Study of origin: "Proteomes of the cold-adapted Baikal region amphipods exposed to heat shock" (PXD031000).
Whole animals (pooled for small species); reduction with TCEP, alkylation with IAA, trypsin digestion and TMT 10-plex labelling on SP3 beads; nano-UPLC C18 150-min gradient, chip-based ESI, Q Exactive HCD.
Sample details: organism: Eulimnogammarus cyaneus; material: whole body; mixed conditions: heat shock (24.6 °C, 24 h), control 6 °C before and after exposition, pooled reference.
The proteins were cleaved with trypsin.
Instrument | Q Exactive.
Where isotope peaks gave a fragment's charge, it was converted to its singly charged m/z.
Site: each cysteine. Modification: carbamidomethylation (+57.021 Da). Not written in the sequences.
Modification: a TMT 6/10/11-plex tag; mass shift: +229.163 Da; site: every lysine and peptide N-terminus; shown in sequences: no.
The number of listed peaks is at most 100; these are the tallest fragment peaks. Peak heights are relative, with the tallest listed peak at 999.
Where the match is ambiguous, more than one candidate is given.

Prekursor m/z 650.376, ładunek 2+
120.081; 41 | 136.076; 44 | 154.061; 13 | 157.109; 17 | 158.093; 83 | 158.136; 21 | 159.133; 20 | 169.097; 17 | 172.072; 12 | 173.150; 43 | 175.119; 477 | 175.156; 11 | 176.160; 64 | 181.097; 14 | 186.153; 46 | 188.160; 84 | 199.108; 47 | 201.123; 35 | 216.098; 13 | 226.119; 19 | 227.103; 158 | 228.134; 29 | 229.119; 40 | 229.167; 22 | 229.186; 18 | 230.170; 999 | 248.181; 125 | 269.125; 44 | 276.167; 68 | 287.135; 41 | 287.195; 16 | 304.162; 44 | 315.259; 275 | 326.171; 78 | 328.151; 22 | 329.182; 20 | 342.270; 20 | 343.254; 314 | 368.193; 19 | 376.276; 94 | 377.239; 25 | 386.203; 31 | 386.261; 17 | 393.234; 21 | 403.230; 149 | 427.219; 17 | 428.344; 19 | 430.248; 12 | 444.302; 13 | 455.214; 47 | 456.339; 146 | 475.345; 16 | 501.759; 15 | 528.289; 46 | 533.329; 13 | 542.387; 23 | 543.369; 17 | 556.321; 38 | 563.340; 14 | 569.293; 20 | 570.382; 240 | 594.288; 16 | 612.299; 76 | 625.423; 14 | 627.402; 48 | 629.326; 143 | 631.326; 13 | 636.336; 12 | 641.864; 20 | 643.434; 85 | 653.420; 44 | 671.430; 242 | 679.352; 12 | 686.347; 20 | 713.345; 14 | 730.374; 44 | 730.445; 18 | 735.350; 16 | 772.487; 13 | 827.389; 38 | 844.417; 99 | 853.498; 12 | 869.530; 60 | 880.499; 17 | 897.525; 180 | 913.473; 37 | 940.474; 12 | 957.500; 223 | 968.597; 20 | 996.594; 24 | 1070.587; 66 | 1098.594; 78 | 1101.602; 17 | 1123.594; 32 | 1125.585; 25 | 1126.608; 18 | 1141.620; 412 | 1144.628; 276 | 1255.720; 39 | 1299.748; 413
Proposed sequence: ILNTPEVER
Match probability: 99%
Molecular formula: C54[13C]4H99N14[15N]O18 | Theoretical neutral mass: 1298.7397 Da | Backbone bonds with an ion: 7 of 8 | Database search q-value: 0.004 | Stretches of unproven order: P5-E6
Interpreted peaks:
157.109: y1-18
158.093: y1-17
175.119: y1
181.097: int. TP-18
199.108: int. TP
201.123: int. EV-28
216.098: int. NT
227.103: int. PE
228.134: int. LN
229.119: int. EV
230.170: intact tag
287.135: y2-17
304.162: y2
315.259: a1
326.171: int. PEV
328.151: int. TPE
329.182: int. LNT
343.254: b1
386.203: y3-17
403.230: y3
427.219: int. TPEV
428.344: a2
455.214: int. PEVE
456.339: b2
542.387: a3
570.382: b3
612.299: y5-17
629.326: y5
641.864: precursor-17^2
643.434: a4
653.420: b4-18
671.430: b4
713.345: y6-17
730.374: y6
827.389: y7-17
844.417: y7
869.530: a6
880.499: b6-17
897.525: b6
940.474: y8-17
957.500: y8
968.597: a7
996.594: b7
1299.748: precursor